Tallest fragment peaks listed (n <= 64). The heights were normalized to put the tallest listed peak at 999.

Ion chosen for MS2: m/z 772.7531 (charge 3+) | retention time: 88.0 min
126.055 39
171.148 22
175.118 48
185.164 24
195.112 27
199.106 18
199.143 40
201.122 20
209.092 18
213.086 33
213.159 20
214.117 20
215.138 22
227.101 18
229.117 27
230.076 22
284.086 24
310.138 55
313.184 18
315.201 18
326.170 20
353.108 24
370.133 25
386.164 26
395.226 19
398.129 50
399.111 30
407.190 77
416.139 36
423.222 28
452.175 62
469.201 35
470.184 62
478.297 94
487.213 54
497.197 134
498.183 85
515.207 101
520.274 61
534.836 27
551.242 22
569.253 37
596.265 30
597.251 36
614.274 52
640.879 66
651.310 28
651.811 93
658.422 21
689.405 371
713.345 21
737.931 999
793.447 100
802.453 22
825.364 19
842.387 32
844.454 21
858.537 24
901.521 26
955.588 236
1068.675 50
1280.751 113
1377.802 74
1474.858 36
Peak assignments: {"175.12": "y1", "658.42": "y5", "858.54": "y7", "955.59": "y8", "478.30": "y8^2", "1068.68": "y9", "534.84": "y9^2", "1280.75": "y11", "640.88": "y11^2", "1377.80": "y12", "689.41": "y12^2", "1474.86": "y13", "737.93": "y13^2", "802.45": "y14^2", "901.52": "y16^2", "416.14": "b4", "515.21": "b5", "614.27": "b6", "713.35": "b7", "842.39": "b8", "793.45": "y14-H2O^2", "284.09": "b3-H2O", "398.13": "b4-H2O", "399.11": "b4-NH3", "497.20": "b5-H2O", "498.18": "b5-NH3", "596.27": "b6-H2O", "597.25": "b6-NH3", "825.36": "b8-NH3", "487.21": "a5", "171.15": "int(VV-CO)", "195.11": "int(PP)", "199.11": "int(EP-CO)", "199.14": "int(VV)", "201.12": "int(SL)", "209.09": "int(EP-H2O)", "213.09": "int(PD)", "214.12": "int(NV)", "227.10": "int(EP)", "229.12": "int(VE)", "230.08": "int(DN)", "310.14": "int(PPD)", "313.18": "int(NVV)", "326.17": "int(VEP)", "386.16": "int(GDNV)", "407.19": "int(PPPD)", "423.22": "int(VEPP)", "520.27": "int(PPPDI)"}
Peptide: EGDNVVVEPPPDIPSLLELKR
Confidence in the match: 0.99
PTMs: none | Error: +0.1 ppm | Share of listed intensity explained: 87% | Bonds covered: 12 of 20 | Stretches of unproven order: E1-N4, P11-D12, S15-L16, L17-K20

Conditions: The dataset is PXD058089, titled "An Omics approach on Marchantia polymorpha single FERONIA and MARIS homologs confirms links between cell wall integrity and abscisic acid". The sample comes from Marchantia polymorpha. Digested with trypsin. How were the spectra acquired? On Q Exactive Plus, using HCD.